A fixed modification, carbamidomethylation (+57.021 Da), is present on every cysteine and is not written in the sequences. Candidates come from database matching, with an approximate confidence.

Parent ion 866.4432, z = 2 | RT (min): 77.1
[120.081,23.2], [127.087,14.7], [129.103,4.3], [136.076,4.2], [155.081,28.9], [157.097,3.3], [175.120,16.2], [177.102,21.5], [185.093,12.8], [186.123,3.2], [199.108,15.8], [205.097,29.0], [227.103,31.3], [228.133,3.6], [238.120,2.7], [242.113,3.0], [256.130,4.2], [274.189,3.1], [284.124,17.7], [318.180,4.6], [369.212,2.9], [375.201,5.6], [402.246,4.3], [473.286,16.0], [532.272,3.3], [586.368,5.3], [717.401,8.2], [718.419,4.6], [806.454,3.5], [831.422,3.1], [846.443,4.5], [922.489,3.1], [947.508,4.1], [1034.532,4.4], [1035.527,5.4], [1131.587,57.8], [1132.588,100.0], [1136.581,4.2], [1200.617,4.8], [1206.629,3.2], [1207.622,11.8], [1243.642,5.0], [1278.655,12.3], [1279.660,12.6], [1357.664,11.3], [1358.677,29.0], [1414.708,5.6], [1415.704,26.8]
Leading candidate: GFLGPEPSTEMIAQVR [99%]
PTMs: none
Formula: C76H122N20O24S
Precursor error: +3.3 ppm
Intensity explained: 41%
Precursor neutral mass: 1730.872 Da
Residues whose order the peaks leave open: G1-F2, P5-E6
Annotation: 120.081 is immonium F, 175.120 is y1, 177.102 is a2, 205.097 is b2, 274.189 is y2, 284.124 is GPE internal, 318.180 is b3, 375.201 is b4, 402.246 is y3, 473.286 is y4, 586.368 is y5, 717.401 is y6, 846.443 is y7, 947.508 is y8, 1034.532 is y9, 1035.527 is y9 isotope, 1131.587 is y10, 1357.664 is y12, 1414.708 is y13

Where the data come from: The biological source of the sample is Microbacterium sp. Experimental condition: strain: HG3. Proteolytic enzyme: trypsin. Acquired on Q Exactive HF.